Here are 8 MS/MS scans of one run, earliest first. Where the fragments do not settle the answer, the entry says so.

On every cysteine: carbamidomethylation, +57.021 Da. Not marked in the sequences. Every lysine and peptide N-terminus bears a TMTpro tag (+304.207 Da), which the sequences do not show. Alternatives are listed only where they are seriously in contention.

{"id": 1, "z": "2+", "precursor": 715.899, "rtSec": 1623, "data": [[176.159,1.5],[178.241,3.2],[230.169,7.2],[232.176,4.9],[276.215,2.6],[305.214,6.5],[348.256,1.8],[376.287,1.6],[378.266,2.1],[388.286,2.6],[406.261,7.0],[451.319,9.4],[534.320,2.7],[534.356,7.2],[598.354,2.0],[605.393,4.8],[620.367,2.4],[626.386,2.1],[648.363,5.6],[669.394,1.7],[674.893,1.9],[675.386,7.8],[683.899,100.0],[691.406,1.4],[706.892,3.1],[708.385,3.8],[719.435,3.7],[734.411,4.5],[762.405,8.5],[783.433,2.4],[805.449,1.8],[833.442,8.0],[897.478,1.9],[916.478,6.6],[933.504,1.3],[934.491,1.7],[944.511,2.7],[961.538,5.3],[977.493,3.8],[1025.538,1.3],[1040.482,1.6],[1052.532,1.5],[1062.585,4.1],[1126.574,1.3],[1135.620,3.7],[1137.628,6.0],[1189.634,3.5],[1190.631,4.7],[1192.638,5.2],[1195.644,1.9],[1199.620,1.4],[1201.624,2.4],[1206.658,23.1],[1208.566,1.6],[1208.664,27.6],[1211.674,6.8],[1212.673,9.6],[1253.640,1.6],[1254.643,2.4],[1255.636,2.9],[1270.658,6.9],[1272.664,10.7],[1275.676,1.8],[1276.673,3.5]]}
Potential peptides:
* TQNNAM[+15.9949]K - 99%
Mods: oxidation on M6
Cleavages seen: 6 of 6
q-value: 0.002
Cleavage: one end was not made by the enzyme
Assigned peaks:
451.319  y1
598.354  y2
669.394  y3
783.433  y4
897.478  y5
1025.538  y6
406.261  b1
534.320  b2
648.363  b3
762.405  b4
833.442  b5
534.356  y2-CH4SO
605.393  y3-CH4SO
719.435  y4-CH4SO
961.538  y6-CH4SO
916.478  b6-CH4SO
378.266  a1
620.367  a3
734.411  a4
805.449  a5
683.899  parent-CH4SO 2+
706.892  parent-H2O 2+
305.214  cleaved tag

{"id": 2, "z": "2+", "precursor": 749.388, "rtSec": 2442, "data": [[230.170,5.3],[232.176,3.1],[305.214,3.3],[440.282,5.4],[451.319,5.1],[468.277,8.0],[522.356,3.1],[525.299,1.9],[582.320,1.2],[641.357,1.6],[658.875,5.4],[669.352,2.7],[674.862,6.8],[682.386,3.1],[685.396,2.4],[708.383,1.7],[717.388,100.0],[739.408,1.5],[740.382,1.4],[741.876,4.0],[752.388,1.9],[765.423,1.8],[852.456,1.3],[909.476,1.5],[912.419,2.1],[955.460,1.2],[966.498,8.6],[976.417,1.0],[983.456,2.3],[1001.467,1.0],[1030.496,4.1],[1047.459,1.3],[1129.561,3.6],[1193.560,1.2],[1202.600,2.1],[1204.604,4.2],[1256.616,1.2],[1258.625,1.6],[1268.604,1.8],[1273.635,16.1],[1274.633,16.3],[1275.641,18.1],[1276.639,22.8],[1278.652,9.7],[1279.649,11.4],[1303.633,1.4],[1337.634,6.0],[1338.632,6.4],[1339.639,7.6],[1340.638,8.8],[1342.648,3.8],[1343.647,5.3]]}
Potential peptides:
* YGGSM[+15.9949]CAK - 90%
Mods: oxidation on M5
Cleavages seen: 7 of 7
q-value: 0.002
Cleavage: one end was not made by the enzyme
Assigned peaks:
451.319  y1
522.356  y2
682.386  y3
1030.496  y7
468.277  b1
525.299  b2
582.320  b3
669.352  b4
976.417  b6
1047.459  b7
765.423  y4-CH4SO
852.456  y5-CH4SO
909.476  y6-CH4SO
955.460  y6-H2O
966.498  y7-CH4SO
752.388  b5-CH4SO
912.419  b6-CH4SO
983.456  b7-CH4SO
440.282  a1
641.357  a4
717.388  parent-CH4SO 2+
740.382  parent-H2O 2+
305.214  cleaved tag

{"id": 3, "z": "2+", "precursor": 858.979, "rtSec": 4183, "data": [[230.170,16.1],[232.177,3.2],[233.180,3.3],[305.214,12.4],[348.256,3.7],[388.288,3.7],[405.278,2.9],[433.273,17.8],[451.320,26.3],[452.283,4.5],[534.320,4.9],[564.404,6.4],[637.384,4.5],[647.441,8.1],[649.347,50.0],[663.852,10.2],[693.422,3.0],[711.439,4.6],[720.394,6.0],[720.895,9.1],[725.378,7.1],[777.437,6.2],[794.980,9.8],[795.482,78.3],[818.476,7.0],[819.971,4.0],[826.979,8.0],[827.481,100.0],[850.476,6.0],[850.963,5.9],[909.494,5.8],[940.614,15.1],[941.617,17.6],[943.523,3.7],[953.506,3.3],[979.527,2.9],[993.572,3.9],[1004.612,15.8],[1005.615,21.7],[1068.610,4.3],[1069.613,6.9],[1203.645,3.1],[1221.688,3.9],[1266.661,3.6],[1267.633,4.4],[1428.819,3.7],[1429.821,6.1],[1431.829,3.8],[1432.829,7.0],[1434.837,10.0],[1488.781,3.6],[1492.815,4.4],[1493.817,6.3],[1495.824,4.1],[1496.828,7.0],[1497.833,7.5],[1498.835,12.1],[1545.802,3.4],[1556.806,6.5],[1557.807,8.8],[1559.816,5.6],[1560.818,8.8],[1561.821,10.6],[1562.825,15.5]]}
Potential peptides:
* QTDPM[+15.9949]IM[+15.9949]LK - 70%
* something else - 30%
Assigned peaks:
451.320  y1
564.404  y2
711.439  y3
1068.610  y6
433.273  b1
534.320  b2
649.347  b3
647.441  y3-CH4SO
1004.612  y6-CH4SO
405.278  a1
826.979  parent-CH4SO 2+
305.214  cleaved tag

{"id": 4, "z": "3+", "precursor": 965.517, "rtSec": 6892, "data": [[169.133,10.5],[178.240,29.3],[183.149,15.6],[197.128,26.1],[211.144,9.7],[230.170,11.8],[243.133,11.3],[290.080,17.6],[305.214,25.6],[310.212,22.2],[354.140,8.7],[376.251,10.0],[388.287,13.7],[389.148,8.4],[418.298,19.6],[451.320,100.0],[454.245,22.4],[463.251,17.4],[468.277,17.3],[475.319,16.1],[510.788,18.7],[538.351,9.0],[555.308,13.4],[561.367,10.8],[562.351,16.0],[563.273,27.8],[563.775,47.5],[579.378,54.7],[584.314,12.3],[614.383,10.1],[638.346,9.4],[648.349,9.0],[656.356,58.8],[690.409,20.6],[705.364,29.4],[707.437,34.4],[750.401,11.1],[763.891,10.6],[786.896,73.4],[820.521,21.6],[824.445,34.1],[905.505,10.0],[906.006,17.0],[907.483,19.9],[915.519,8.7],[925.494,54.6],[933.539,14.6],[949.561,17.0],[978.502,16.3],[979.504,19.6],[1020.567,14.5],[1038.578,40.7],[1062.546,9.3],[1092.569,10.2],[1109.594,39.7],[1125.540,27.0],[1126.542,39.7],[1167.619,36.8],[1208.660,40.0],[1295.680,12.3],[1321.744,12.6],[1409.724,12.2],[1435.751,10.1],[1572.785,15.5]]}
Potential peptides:
* YSTPATLEQNYIVCELQQK via the M+1 peak - 99%
Mods: only the fixed ones
Cleavages seen: 17 of 18
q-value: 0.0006
Assigned peaks:
451.320  y1
579.378  y2
707.437  y3
820.521  y4
949.561  y5
1109.594  y6
1208.660  y7
1321.744  y8
468.277  b1
555.308  b2
656.356  b3
824.445  b5
925.494  b6
1038.578  b7
1167.619  b8
1295.680  b9
1409.724  b10
1572.785  b11
561.367  y2-H2O
562.351  y2-NH3
690.409  y3-NH3
1092.569  y6-NH3
1062.546  y15-NH3 2+
638.346  b3-H2O
907.483  b6-H2O
1020.567  b7-H2O
243.133  LE internal
290.080  CE internal
389.148  VCE internal
305.214  cleaved tag

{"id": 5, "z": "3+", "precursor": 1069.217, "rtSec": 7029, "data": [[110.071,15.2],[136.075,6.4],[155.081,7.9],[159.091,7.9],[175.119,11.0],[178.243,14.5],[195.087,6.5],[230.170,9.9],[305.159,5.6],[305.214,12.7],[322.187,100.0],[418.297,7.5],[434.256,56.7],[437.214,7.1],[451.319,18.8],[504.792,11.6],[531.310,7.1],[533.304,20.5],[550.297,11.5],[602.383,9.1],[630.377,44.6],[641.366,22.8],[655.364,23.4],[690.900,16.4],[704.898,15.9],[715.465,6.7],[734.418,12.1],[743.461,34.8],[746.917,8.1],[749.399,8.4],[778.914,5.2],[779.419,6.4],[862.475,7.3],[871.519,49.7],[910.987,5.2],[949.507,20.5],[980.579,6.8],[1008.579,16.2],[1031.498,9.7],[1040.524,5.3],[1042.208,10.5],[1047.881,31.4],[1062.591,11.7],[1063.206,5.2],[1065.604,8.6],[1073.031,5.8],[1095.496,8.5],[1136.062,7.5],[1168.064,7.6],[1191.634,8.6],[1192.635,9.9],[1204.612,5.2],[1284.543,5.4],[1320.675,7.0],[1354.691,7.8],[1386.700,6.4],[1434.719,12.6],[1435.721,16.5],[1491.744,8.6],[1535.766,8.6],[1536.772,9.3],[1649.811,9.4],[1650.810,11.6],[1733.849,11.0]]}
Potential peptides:
* EPVIQHGPFVM[+15.9949]NTNEEISQAILDFR via the M+1 peak - 99%
Mods: oxidation on M11
Cleavages seen: 22 of 24
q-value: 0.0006
Assigned peaks:
175.119  y1
322.187  y2
437.214  y3
550.297  y4
734.418  y6
862.475  y7
949.507  y8
1062.591  y9
1191.634  y10
1320.675  y11
1434.719  y12
1535.766  y13
1649.811  y14
434.256  b1
531.310  b2
630.377  b3
743.461  b4
871.519  b5
1008.579  b6
504.792  b6 2+
1065.604  b7
533.304  b7 2+
655.364  b9 2+
704.898  b10 2+
305.159  y2-NH3
602.383  a3
715.465  a4
980.579  a6
1063.206  parent-NH3 3+
155.081  GP internal
195.087  HG internal
110.071  Imm-H
305.214  cleaved tag
1192.635  y10 iso1
1435.721  y12 iso1
1536.772  y13 iso1
1650.810  y14 iso1

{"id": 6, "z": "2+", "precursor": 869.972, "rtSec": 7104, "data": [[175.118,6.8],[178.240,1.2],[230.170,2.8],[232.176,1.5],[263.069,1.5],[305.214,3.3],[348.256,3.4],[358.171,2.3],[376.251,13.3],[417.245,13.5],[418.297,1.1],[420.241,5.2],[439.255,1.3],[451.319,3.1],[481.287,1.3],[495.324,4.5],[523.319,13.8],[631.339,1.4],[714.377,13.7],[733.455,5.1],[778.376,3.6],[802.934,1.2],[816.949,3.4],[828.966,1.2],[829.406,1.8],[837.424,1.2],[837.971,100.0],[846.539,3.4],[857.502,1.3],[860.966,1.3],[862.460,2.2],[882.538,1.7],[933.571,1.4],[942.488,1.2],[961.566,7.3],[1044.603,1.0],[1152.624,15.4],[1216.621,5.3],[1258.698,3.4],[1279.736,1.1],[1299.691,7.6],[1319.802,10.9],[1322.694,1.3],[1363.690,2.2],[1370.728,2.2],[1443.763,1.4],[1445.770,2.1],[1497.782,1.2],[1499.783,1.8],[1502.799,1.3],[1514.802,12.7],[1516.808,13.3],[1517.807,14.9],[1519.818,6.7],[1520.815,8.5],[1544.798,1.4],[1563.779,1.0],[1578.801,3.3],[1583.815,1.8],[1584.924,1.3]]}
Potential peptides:
* AFPLLDM[+15.9949]VDLER - 99%
Mods: oxidation on M7
Cleavages seen: 8 of 11
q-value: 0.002
Cleavage: one end was not made by the enzyme
Assigned peaks:
175.118  y1
417.245  y3
631.339  y5
778.376  y6
1216.621  y10
1363.690  y11
376.251  b1
523.319  b2
733.455  b4
846.539  b5
961.566  b6
1322.694  b9
714.377  y6-CH4SO
829.406  y7-CH4SO
942.488  y8-CH4SO
1152.624  y10-CH4SO
1299.691  y11-CH4SO
1044.603  b7-CH4SO
1258.698  b9-CH4SO
348.256  a1
495.324  a2
933.571  a6
837.971  parent-CH4SO 2+
860.966  parent-H2O 2+
439.255  PLLD internal
305.214  cleaved tag

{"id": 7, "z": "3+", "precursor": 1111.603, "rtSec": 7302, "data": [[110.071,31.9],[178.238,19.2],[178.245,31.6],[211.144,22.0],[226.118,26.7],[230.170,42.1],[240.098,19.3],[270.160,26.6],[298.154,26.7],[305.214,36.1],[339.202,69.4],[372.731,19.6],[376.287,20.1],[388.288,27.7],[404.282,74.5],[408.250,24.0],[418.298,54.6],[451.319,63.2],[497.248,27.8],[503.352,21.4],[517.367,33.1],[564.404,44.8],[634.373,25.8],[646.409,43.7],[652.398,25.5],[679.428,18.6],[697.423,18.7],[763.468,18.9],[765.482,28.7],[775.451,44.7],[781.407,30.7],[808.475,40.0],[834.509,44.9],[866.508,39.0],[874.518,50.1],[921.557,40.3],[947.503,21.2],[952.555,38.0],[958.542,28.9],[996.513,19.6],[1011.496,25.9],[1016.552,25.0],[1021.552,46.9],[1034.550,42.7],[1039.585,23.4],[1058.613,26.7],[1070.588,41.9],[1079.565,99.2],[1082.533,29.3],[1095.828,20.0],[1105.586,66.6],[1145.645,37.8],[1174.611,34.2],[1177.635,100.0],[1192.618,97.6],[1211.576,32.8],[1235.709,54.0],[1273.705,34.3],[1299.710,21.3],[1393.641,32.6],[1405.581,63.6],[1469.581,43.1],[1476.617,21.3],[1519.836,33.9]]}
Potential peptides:
* VLEEVCASPQGPGALFVQSHLEDLK via the M+1 peak - 99%
Mods: only the fixed ones
Cleavages seen: 17 of 24
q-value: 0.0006
Assigned peaks:
451.319  y1
564.404  y2
679.428  y3
808.475  y4
921.557  y5
1058.613  y6
1145.645  y7
1273.705  y8
1519.836  y10
1070.588  y17 2+
404.282  b1
517.367  b2
646.409  b3
775.451  b4
874.518  b5
1034.550  b6
1105.586  b7
1192.618  b8
1174.611  b8-H2O
376.287  a1
226.118  PGA internal
339.202  PGAL internal
110.071  Imm-H
305.214  cleaved tag

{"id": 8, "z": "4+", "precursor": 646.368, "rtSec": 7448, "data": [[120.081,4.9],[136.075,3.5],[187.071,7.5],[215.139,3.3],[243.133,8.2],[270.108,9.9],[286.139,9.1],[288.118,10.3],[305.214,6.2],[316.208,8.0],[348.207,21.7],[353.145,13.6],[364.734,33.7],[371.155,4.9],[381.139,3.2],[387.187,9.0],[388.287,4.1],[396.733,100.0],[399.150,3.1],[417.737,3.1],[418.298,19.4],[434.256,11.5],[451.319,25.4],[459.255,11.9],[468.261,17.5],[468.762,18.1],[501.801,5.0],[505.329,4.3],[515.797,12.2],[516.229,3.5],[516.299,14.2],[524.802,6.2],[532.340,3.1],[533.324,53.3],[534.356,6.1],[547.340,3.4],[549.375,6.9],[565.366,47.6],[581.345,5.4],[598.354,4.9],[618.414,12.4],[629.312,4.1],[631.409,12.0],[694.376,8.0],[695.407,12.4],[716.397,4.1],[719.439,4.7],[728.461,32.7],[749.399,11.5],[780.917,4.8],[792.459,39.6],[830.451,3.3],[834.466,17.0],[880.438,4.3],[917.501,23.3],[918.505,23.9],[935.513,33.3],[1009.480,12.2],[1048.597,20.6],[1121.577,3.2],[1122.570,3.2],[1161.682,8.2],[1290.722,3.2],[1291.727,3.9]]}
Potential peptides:
* IFPGDTILETGEVIPPM[+15.9949]K via the M+1 peak - 99%
Mods: oxidation on M17
Cleavages seen: 12 of 17
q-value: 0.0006
Assigned peaks:
451.319  y1
598.354  y2
695.407  y3
348.207  y3 2+
792.459  y4
396.733  y4 2+
1291.727  y9
418.298  b1
565.366  b2
719.439  b4
834.466  b5
935.513  b6
1048.597  b7
1161.682  b8
1290.722  b9
534.356  y2-CH4SO
631.409  y3-CH4SO
316.208  y3-CH4SO 2+
728.461  y4-CH4SO
364.734  y4-CH4SO 2+
917.501  b6-H2O
187.071  GE internal
215.139  TI internal
243.133  LE internal
270.108  PGD internal
286.139  GEV internal
288.118  ETG internal
371.155  PGDT internal
387.187  GDTI internal
120.081  Imm-F
305.214  cleaved tag
918.505  b6-H2O iso1

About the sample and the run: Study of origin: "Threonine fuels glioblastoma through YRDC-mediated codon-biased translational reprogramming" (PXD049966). organism=Homo sapiens. The sample: strain: GSC456; material: glioblastoma stem cells; health: glioblastoma; fraction: 04. Peptides were produced with trypsin as the protease. Spectra were acquired by HCD fragmentation; the instrument was Orbitrap Fusion Lumos.